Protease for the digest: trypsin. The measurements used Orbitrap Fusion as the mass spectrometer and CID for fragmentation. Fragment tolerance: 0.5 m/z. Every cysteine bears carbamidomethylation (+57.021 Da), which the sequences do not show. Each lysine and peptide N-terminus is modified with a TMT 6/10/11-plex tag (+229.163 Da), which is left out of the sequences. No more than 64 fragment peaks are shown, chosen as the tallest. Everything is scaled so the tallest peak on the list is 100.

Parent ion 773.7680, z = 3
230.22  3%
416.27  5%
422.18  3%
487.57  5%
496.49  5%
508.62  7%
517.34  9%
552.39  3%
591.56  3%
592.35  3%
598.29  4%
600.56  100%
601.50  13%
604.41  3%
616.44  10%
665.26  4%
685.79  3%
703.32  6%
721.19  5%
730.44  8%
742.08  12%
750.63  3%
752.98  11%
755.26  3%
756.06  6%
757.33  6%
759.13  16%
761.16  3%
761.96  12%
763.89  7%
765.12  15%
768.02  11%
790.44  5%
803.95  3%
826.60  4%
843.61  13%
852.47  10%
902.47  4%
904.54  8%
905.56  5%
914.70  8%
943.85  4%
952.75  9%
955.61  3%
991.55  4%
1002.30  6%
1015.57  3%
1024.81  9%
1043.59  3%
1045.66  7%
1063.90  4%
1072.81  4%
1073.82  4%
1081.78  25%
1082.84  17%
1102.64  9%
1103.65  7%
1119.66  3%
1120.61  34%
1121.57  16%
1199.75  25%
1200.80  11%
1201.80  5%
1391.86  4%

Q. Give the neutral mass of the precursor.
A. 2318.282 Da [(m/z − 1.00728) × 3].

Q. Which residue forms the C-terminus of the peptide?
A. Arginine (R).

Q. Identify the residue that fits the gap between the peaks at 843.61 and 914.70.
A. Observed 71.09, residue mass 71.04, matched to alanine (A).

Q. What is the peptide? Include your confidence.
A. SVTVSSNSEPSTALTKPR
Certainty: high
Other candidates: -

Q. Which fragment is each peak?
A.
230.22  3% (?)
416.27  5% (b2)
422.18  3% (?)
487.57  5% (?)
496.49  5% (?)
508.62  7% (?)
517.34  9% (b3)
552.39  3% (?)
591.56  3% (?)
592.35  3% (?)
598.29  4% (?)
600.56  100% (y9(2+))
601.50  13% (?)
604.41  3% (?)
616.44  10% (b4)
665.26  4% (?)
685.79  3% (?)
703.32  6% (?)
721.19  5% (?)
730.44  8% (?)
742.08  12% (?)
750.63  3% (?)
752.98  11% (?)
755.26  3% (?)
756.06  6% (?)
757.33  6% (?)
759.13  16% (?)
761.16  3% (?)
761.96  12% (?)
763.89  7% (?)
765.12  15% (?)
768.02  11% (p-H2O(3+))
790.44  5% (b6)
803.95  3% (?)
826.60  4% (y5-NH3)
843.61  13% (y5)
852.47  10% (y14(2+))
902.47  4% (?)
904.54  8% (b7)
905.56  5% (b7 iso1)
914.70  8% (y6)
943.85  4% (?)
952.75  9% (y16(2+))
955.61  3% (?)
991.55  4% (b8)
1002.30  6% (y17(2+))
1015.57  3% (?)
1024.81  9% (b16(2+))
1043.59  3% (?)
1045.66  7% (?)
1063.90  4% (?)
1072.81  4% (?)
1073.82  4% (?)
1081.78  25% (?)
1082.84  17% (?)
1102.64  9% (y8 or b9-H2O)
1103.65  7% (?)
1119.66  3% (?)
1120.61  34% (b9)
1121.57  16% (b9 iso1)
1199.75  25% (y9)
1200.80  11% (y9 iso1)
1201.80  5% (?)
1391.86  4% (?)

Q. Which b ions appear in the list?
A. b2, b3, b4, b6, b7, b8, b9 and b16.